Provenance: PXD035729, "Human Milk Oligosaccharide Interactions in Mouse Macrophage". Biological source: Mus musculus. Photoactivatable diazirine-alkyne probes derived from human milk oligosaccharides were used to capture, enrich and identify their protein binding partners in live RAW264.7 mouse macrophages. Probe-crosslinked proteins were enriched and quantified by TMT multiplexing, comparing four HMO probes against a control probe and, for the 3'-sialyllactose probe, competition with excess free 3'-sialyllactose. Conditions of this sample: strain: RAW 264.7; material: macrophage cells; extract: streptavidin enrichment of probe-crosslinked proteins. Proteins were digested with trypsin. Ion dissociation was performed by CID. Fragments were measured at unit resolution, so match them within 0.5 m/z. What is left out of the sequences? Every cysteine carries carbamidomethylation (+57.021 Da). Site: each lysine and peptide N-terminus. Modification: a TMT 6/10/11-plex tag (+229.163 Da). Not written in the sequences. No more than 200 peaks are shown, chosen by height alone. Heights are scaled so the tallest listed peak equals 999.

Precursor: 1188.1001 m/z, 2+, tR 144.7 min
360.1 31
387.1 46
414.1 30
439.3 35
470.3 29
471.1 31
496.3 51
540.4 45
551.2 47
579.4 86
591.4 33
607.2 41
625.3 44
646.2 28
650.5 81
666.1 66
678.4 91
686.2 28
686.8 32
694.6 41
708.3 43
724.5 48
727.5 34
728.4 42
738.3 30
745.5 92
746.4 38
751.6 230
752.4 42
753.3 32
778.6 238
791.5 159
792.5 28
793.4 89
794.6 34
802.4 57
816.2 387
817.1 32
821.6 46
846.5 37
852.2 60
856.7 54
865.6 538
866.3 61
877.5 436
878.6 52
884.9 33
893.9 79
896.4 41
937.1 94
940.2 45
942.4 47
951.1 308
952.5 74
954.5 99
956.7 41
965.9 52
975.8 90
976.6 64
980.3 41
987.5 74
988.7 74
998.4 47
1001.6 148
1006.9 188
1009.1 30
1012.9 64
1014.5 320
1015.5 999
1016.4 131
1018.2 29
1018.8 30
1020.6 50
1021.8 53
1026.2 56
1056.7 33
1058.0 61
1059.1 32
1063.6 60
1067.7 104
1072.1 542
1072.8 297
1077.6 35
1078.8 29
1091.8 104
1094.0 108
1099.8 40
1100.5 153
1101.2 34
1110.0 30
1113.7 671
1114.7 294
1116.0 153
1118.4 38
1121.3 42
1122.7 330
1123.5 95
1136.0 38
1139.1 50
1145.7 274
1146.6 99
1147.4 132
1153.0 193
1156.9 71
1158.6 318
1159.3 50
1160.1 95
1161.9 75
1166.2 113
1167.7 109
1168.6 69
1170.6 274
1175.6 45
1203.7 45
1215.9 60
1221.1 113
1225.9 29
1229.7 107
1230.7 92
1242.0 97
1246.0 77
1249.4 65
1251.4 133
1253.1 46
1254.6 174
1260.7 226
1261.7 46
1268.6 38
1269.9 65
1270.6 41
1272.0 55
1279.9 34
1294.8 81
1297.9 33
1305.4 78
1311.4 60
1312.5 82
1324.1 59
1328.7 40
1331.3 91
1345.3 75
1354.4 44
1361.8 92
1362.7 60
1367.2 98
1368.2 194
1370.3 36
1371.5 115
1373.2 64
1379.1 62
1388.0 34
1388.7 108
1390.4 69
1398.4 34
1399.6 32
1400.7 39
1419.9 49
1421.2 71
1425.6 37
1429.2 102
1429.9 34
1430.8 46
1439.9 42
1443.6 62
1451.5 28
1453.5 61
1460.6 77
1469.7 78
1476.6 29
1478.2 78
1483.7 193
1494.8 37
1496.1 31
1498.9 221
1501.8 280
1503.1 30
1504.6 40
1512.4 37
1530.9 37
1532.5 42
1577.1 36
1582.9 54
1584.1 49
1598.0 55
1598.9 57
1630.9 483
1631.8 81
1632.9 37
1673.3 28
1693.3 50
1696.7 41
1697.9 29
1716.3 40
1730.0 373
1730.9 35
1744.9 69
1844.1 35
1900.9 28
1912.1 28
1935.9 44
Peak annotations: b(3) at 650.5; y(7)-H2O at 727.5; y(7)-NH3 at 728.4; y(7) at 745.5; y(7) M+1 at 746.4; b(10)²⁺ at 751.6; b(4) at 778.6; b(11)²⁺ at 816.2; b(12)²⁺ at 865.6; b(5) at 877.5; b(5) M+1 at 878.6; b(14)²⁺ at 951.1; b(6) at 1014.5; b(15)²⁺ at 1015.5; b(16)²⁺ at 1072.1; b(17)²⁺ at 1122.7; b(7) at 1145.7; b(7) M+1 at 1146.6; y(11) at 1230.7; b(8) at 1260.7; b(8) M+1 at 1261.7; y(12) at 1361.8; y(12) M+1 at 1362.7; b(9) at 1388.7; y(13) at 1498.9; b(10) at 1501.8; b(11) at 1630.9; b(11) M+1 at 1631.8; b(12) at 1730.0; b(12) M+1 at 1730.9
Call: AYWQVHMDQLEVGNELTL, 0.99
PTMs: only the fixed ones; Monoisotopic mass: 2374.1830 Da; Intensity explained: 37%; Bonds covered: 14 of 17; Precursor neutral mass: 2374.186 Da; Specificity: one end was not made by the enzyme